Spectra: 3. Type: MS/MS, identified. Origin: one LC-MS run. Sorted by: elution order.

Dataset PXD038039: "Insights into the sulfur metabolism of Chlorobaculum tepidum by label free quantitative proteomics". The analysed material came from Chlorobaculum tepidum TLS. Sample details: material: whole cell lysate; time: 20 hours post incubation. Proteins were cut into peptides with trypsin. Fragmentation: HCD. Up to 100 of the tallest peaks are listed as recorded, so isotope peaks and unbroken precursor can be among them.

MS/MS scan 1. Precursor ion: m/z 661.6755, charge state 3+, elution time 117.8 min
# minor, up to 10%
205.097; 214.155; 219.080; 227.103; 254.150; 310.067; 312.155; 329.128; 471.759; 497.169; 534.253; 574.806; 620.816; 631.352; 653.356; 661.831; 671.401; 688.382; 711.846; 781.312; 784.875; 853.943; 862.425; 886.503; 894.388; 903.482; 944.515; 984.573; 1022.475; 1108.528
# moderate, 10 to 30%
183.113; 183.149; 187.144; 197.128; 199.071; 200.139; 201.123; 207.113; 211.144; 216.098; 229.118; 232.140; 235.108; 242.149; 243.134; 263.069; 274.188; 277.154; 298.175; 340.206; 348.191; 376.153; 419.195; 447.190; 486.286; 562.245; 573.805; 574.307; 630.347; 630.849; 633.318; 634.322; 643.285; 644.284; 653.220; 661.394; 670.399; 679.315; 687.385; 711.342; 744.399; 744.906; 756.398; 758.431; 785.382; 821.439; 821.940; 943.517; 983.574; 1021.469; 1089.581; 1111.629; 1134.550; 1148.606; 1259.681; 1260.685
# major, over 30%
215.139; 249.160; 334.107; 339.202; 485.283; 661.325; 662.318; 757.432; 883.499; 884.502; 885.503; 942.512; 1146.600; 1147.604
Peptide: IYAM[Oxidation]DLIGFGQSGKPNVR isolated at M+1 (99%)
Molecular formula: C88H140N24O26S; Matched intensity: 39%; From protein: Dihydrolipoamide acetyltransferase, putative (CT0524, Q8KF08); Organism: Chlorobaculum tepidum; Measured neutral mass: 1982.005 Da (M+1 peak)
Explained peaks: 274.19 = y(2)+ +VR, 485.28 = y(4)+ +PN, 670.40 = y(6)+ +GK, 757.43 = y(7)+ +S, 942.51 = y(9)+ +GQ, 471.76 = y(9)++, 1089.58 = y(10)+ +F, 1146.60 = y(11)+ +G, 573.81 = y(11)++, 1259.68 = y(12)+ +I, 630.35 = y(12)++, 744.40 = y(14)++ +DL, 277.15 = b(2)+ +IY, 348.19 = b(3)+ +A, 249.16 = a(2)+, 334.11 = internal AM[Oxidation]D, 376.15 = internal M[Oxidation]DL, 447.19 = internal AM[Oxidation]DL, 497.17 = internal YAM[Oxidation]D, 486.29 = y(4)+ iso1, 574.31 = y(11)++ iso1, 574.81 = y(11)++ iso2, 630.85 = y(12)++ iso1, 631.35 = y(12)++ iso2, 671.40 = y(6)+ iso1, 744.91 = y(14)++ iso1, 758.43 = y(7)+ iso1, 943.52 = y(9)+ iso1, 944.52 = y(9)+ iso2, 1147.60 = y(11)+ iso1, 1148.61 = y(11)+ iso2, 1260.69 = y(12)+ iso1

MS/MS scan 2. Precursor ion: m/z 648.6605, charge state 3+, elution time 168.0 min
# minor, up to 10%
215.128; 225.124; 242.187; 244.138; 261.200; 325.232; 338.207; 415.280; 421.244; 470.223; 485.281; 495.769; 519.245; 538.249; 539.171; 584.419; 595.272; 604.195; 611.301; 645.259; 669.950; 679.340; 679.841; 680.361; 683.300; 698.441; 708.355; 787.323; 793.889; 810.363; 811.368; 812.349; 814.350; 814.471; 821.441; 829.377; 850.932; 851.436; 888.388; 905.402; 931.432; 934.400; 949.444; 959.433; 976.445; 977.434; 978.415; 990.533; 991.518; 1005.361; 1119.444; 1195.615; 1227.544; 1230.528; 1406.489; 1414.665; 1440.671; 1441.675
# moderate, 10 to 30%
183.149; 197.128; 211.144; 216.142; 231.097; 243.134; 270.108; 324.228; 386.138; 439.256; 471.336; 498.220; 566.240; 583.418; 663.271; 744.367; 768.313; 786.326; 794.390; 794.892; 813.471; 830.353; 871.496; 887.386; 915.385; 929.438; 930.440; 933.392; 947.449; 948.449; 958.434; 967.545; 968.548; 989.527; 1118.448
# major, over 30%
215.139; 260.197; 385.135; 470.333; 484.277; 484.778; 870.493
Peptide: ELLTEYGFPGDDIPIIK and an aluminium ion in place of three protons (+23.958 Da), position not fixed by the fragments (90%)
From protein: Elongation factor Tu (tuf, Q8KAH0); Organism: Chlorobaculum tepidum; Measured neutral mass: 1942.960 Da
Explained peaks: 260.20 = y(2)+ +IK, 470.33 = y(4)+ +PI, 583.42 = y(5)+ +I, 698.44 = y(6)+ +D, 813.47 = y(7)+ +D, 870.49 = y(8)+ +G, 967.55 = y(9)+ +P, 484.28 = y(9)++, 243.13 = b(2)+ +EL, 830.35 = b(7)+, 242.19 = y(2)-H2O+, 225.12 = b(2)-H2O+, 338.21 = b(3)-H2O+, 439.26 = b(4)-H2O+, 215.14 = a(2)+, 183.15 = internal IP-CO, 211.14 = internal IP, 270.11 = internal PGD, 324.23 = internal IPI, 385.14 = internal PGDD, 498.22 = internal PGDDI, 595.27 = internal PGDDIP, 216.14 = a(2)+ iso1, 244.14 = b(2)+ iso1, 261.20 = y(2)+ iso1, 325.23 = internal IPI iso1, 386.14 = internal PGDD iso1, 471.34 = y(4)+ iso1, 484.78 = y(9)++ iso1, 485.28 = y(9)++ iso2, 584.42 = y(5)+ iso1, 814.47 = y(7)+ iso1, 871.50 = y(8)+ iso1

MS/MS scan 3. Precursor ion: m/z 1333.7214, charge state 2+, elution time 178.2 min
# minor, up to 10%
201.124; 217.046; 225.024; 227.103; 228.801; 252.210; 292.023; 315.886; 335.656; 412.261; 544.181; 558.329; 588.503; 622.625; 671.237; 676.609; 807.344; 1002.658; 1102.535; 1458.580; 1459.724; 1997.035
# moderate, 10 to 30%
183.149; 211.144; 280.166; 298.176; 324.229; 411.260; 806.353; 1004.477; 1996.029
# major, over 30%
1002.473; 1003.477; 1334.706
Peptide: ISPIIFPEPVLSSAIVPVTQGDEEK isolated at M+1 (90%)
Molecular formula: C122H197N27O39; Matched intensity: 50%; From protein: Elongation factor G (fusA-2, Q8KG26); Organism: Chlorobaculum tepidum; Measured neutral mass: 2665.428 Da (M+1 peak)
Explained peaks: 806.35 = y(7)+, 1002.47 = y(9)+ +PV, 1459.72 = y(14)+, 201.12 = b(2)+ +IS, 298.18 = b(3)+ +P, 411.26 = b(4)+ +I, 280.17 = b(3)-H2O+, 183.15 = internal PI-CO, 211.14 = internal PI, 227.10 = internal PE, 324.23 = internal PII, 412.26 = b(4)+ iso1, 1003.48 = y(9)+ iso1, 1004.48 = y(9)+ iso2